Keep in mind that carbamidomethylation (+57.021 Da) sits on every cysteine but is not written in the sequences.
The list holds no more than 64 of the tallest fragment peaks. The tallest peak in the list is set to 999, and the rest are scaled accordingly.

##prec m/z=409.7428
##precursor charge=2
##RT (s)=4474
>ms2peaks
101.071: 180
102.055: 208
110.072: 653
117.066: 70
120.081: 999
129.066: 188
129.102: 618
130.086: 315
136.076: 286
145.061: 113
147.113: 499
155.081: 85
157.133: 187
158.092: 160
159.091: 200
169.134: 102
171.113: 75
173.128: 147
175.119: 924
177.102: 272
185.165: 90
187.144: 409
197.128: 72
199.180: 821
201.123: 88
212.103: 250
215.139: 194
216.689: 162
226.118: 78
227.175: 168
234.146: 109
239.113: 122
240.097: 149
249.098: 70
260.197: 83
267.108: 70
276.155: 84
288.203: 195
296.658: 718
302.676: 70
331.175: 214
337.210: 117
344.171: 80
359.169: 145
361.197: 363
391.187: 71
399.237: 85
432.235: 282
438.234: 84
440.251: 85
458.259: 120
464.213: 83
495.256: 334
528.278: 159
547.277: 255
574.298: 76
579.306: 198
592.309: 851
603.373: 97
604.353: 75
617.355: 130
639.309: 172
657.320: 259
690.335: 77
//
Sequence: LLPGGFSK 99%
PTMs: none | Chemical formula: C39H63N9O10 | Calculated monoisotopic mass: 817.4698 Da | Precursor error: +1.5 ppm | Intensity explained: 41% | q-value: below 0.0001 | Neutral mass: 817.471 Da | Order taken from the database: G5-F6
Fragment annotation: 120.081 (Imm-F) | 129.102 (y1-H2O) | 130.086 (y1-NH3) | 147.113 (y1) | 199.180 (a2) | 212.103 (int. PGG) | 227.175 (b2) | 234.146 (y2) | 296.658 (y6 2+) | 359.169 (int. PGGF) | 438.234 (y4) | 495.256 (y5) | 574.298 (y6-H2O) | 592.309 (y6)

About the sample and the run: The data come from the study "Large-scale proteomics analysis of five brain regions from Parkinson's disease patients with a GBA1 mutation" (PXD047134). The sample material stems from Homo sapiens. Non-targeted proteomics of post-mortem brain tissue from Parkinson's disease patients with a GBA1 mutation, idiopathic Parkinson's disease patients and matched controls. The study asks how protein levels and pathways differ between these groups across five brain regions. Conditions of this sample: material: brain tissue; clinical group: idiopathic Parkinson's disease. The protease used was trypsin. Note that the data were acquired on Q Exactive HF with HCD fragmentation.